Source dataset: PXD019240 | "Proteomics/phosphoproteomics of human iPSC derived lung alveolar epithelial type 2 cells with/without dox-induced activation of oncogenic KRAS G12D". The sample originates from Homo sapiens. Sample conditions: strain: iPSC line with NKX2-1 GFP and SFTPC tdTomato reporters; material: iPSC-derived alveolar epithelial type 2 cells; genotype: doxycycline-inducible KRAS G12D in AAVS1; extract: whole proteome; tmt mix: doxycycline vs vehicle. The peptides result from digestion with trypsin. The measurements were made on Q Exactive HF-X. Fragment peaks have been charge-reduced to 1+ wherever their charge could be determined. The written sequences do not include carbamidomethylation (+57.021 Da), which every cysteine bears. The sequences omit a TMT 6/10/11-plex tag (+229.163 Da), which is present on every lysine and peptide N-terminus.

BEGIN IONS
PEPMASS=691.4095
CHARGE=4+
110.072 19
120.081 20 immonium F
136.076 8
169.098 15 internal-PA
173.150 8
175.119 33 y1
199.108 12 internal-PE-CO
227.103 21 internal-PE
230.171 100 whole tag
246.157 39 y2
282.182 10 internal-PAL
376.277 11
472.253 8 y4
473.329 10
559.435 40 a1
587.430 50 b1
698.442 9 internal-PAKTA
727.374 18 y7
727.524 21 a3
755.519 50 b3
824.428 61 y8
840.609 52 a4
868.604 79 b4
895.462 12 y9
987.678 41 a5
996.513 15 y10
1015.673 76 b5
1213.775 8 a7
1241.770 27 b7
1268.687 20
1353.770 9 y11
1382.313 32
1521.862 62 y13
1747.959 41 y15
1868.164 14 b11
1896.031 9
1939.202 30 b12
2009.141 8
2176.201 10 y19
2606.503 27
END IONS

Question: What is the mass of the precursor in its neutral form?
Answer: By the relation M = (m/z − 1.00728) × 4, M is 2761.609 Da.

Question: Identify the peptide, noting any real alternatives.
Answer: KPALFPEPAKTAPPASPEAR
Chance of being right: 99%
Could also be: none in contention

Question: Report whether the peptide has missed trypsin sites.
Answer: n = 1; after K10.

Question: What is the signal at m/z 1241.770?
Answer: Ion b7 is the peak at m/z 1241.770: the first 7 residues (KPALFPE), charge 1+.

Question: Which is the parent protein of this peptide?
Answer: Chromosome alignment-maintaining phosphoprotein 1 (CHAMP1, Q96JM3), residues 527 to 546.